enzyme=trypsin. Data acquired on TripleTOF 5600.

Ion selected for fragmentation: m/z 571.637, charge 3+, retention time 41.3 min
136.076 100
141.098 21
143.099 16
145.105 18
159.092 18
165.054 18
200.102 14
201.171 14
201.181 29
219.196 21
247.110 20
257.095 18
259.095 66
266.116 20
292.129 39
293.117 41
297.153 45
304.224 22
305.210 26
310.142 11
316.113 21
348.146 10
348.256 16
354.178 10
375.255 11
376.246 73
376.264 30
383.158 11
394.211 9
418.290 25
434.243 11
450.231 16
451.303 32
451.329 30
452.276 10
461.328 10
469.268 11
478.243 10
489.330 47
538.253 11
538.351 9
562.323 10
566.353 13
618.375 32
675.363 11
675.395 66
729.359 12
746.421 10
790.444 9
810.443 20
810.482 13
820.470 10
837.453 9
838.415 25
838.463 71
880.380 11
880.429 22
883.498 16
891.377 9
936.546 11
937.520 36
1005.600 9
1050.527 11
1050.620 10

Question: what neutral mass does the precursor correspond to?
A neutral mass of 1711.889 Da follows from (m/z − 1.00728) × 3.

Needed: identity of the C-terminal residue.
Tyrosine (Y).

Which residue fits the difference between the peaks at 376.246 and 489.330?
The observed gap, 113.084, agrees with the residue mass of leucine or isoleucine (L/I), 113.084.

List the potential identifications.
(+304.21)-AIEGYVLANPAQY (99%)

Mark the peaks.
310.142  y2
376.246  b1
489.330  b2
618.375  b3
675.395  b4
838.463  b5
937.520  b6
1050.620  b7
292.129  y2-H2O
293.117  y2-NH3
348.256  a1
297.153  int. PAQ
354.178  int. ANPA
136.076  Y immonium
305.210  intact tag

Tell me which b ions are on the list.
b1, b2, b3, b4, b5, b6 and b7.

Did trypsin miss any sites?
It has none.

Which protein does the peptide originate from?
Bet v I/Major latex protein domain-containing protein (Ahy_B01g055429, A0A445AWB9), residues 241 to 253.